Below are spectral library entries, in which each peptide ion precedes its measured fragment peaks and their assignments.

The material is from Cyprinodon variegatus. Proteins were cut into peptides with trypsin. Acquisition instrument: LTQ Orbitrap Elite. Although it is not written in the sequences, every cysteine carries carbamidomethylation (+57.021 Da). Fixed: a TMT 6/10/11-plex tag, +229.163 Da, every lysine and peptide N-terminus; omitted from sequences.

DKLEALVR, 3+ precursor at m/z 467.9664
143.118,43
158.092,6 (y1-NH3)
175.119,36 (y1)
230.170,23 (intact tag)
251.248,52
253.242,63
255.249,100
255.261,39
256.202,22
257.255,34
257.268,24
261.269,19
345.197,9 (b1)
433.297,8
458.308,10 (y4)
472.292,7
504.334,14
587.351,9 (y5)
623.382,6
651.402,39
700.434,6 (y6)
702.455,7 (b2)
787.543,8 (a3)
815.540,7 (b3)
860.500,9
916.585,15
944.571,66
987.622,19
1015.599,48
1057.691,14 (y7)
1087.631,7
1089.633,5
1091.651,22
1093.646,12
1100.707,17 (a6)
1128.702,15 (b6)
1229.741,9
1244.754,23
1246.764,70
1401.881,55 (parent)
Reliability: very strong

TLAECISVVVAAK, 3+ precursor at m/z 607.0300
133.043,34 (Imm-C(cam))
230.170,40 (intact tag)
253.242,33
255.248,58
255.262,33
322.694,24
331.218,12 (b1)
343.144,18
376.275,31 (y1)
429.090,26
444.303,18 (b2)
447.313,68 (y2)
493.763,19
502.770,13
515.338,43 (b3)
518.350,92 (y3)
571.630,14
617.416,39 (y4)
621.516,14
636.390,25
644.382,99 (b4)
694.704,12
713.401,15
716.484,32 (y5)
731.257,13
776.414,28 (a5)
793.430,12
804.413,100 (b5)
812.314,12
917.484,17
919.883,13
947.940,14
986.518,81 (b7-H2O)
1003.770,15
1137.904,19
1210.870,13
1238.714,19
1258.200,15
1366.144,16
1395.897,16
Reliability: very strong

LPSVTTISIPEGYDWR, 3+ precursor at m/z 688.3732
120.081,19
136.076,17 (Imm-Y)
159.092,18 (Imm-W)
175.119,38 (y1)
185.092,14 (internal PS)
213.087,18
227.102,19 (internal PE)
230.170,38 (intact tag)
253.242,32
255.248,42
255.260,18
257.255,16
284.123,30 (internal PEG)
284.159,25 (internal PSV)
315.259,18 (a1)
343.254,39 (b1)
355.226,14
361.198,87 (y2)
509.326,19 (b3-H2O)
527.339,44 (b3)
547.275,28
598.411,29 (a4)
626.408,48 (b4)
694.339,32
696.307,15 (y5)
709.445,19 (b5-H2O)
727.452,33 (b5)
810.489,30 (b6-H2O)
825.348,21 (y6)
922.404,100 (y7)
1010.588,20
1122.509,26 (y9)
1441.306,14
1570.081,15
1662.941,14
1745.414,18
1745.667,15
1809.764,18
1952.099,17
1984.589,16
Reliability: very strong

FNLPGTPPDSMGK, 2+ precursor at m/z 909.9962
230.170,84 (intact tag)
253.242,81
255.261,61
257.267,26
261.269,36
349.243,27 (a1)
368.952,19
373.533,18
377.240,58 (b1)
429.088,40
433.296,23 (y2)
448.194,17
463.288,21 (a2)
491.282,100 (b2)
576.369,75 (a3)
604.363,40 (b3)
608.681,17
651.365,30 (y4)
708.159,22
738.620,17
745.340,17
761.496,18
764.771,18
790.683,22
801.905,17
831.491,17
833.315,19
944.986,18
960.497,74 (y7)
1086.163,21
1264.736,21
1284.033,24
1321.463,23
1343.569,25
1345.084,21
1355.535,22
1442.323,26
1565.007,27
1574.933,27
1612.915,26
Reliability: very strong

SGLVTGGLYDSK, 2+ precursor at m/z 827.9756
110.071,4
173.149,6
186.153,4
230.170,55 (intact tag)
251.248,60
253.242,95
255.249,100
255.261,39
257.255,51
257.268,27
261.268,18
289.207,5 (a1)
311.238,4
317.202,6 (b1)
346.229,3 (a2)
374.224,23 (b2)
376.276,8 (y1)
429.088,9
445.913,7
459.313,26 (a3)
463.308,28 (y2)
487.308,34 (b3)
558.381,8 (a4)
578.334,5 (y3)
586.377,14 (b4)
687.424,6 (b5)
741.397,5 (y4)
801.467,10 (b7)
886.555,8 (a8)
914.546,5 (b8)
968.523,10 (y7)
1051.565,3 (y8-H2O)
1069.579,10 (y8)
1168.629,3
1192.631,12 (b10)
1497.802,4
1499.825,10
1551.169,3
1654.820,3
1654.943,20 (parent)
Reliability: very strong